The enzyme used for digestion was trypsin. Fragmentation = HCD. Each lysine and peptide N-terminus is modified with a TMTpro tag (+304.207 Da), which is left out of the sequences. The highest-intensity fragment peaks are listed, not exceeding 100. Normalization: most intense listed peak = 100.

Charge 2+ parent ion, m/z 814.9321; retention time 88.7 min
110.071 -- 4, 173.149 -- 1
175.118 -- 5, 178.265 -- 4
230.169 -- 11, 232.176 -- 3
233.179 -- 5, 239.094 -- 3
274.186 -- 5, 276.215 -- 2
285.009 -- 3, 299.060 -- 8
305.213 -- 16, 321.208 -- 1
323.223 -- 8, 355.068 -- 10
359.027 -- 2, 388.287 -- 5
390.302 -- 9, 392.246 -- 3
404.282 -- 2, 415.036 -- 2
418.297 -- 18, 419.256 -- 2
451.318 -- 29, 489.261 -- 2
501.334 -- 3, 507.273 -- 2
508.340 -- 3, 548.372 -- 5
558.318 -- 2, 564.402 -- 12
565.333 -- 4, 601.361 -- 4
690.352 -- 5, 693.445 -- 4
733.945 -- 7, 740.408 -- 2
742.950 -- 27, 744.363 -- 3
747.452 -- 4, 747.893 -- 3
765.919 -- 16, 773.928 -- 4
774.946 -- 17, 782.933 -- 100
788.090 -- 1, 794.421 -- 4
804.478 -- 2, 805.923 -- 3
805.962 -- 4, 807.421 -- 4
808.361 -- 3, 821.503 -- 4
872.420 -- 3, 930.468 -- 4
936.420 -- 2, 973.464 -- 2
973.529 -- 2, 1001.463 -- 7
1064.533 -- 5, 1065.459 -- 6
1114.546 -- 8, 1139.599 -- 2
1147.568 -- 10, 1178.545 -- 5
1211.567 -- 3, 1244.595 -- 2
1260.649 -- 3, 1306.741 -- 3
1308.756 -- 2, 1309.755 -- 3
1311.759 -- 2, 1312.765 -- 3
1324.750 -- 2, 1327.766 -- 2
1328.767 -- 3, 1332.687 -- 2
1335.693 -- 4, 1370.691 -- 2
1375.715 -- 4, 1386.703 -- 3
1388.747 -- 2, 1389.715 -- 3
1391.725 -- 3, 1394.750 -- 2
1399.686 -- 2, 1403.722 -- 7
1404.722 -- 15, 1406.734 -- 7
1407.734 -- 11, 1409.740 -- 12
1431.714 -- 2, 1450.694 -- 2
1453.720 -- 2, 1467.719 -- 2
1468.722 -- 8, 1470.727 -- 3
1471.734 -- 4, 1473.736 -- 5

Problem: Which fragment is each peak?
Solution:
- y1 +K, 451.318
- y2 +L, 564.402
- y3 +E, 693.445
- y4 +Q, 821.503
- y5 +Y[+79.9663], 1064.533
- y6 +M[+15.9949], 1211.567
- b1 +L, 418.297
- b2 +M[+15.9949], 565.333
- b3 +Y[+79.9663], 808.361
- b4 +Q, 936.420
- b5 +E, 1065.459
- b6 +L, 1178.545
- y4-NH3, 804.478
- y6-CH4SO, 1147.568
- b2-CH4SO, 501.334
- b3-CH4SO, 744.363
- b4-CH4SO, 872.420
- b5-CH4SO, 1001.463
- b6-CH4SO, 1114.546
- a1, 390.302
- precursor-CH4SO++, 782.933
- precursor-H2O++, 805.923
- intact tag, 305.213

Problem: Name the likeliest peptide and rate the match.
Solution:
1. LM[+15.9949]Y[+79.9663]QELK - 99%

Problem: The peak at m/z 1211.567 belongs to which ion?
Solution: Ion y6 is the peak at m/z 1211.567: the last 6 residues (MYQELK), charge 1+.

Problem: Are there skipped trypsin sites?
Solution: None.